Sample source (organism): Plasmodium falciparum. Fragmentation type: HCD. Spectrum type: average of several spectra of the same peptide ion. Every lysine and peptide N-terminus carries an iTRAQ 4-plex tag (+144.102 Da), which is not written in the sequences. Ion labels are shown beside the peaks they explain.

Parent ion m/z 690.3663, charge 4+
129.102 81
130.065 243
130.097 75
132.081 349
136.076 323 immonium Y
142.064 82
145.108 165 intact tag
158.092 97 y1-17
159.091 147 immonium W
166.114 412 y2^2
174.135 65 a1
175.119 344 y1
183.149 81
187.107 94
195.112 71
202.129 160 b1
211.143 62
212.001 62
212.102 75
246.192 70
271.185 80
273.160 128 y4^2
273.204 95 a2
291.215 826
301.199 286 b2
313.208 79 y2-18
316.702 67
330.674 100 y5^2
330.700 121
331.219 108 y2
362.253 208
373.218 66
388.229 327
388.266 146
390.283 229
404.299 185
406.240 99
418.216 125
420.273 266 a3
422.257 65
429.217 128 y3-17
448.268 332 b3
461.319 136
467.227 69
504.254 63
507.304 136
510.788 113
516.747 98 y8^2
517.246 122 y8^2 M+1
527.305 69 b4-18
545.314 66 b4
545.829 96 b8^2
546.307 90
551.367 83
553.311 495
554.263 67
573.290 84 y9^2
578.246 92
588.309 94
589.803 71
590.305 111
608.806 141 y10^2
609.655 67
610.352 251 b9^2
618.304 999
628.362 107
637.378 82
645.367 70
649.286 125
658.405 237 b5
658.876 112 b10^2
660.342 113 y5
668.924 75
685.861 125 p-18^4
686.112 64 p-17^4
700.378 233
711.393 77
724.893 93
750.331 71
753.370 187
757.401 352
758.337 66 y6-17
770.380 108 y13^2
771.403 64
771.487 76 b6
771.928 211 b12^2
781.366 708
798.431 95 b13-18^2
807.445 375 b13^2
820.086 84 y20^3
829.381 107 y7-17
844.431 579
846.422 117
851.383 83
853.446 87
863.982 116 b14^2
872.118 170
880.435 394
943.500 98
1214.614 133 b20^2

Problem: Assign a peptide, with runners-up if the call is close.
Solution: GVFPLLYREPPEAIWADDVDRR - almost certain, 99%

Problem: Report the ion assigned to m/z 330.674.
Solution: The peak at m/z 330.674 belongs to y5^2, i.e. the last 5 residues (DVDRR), charge 2+.

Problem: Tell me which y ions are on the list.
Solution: y1, y2, y4, y5, y8, y9, y10, y13 and y20.

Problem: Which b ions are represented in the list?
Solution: b1, b2, b3, b4, b5, b6, b8, b9, b10, b12, b13, b14 and b20.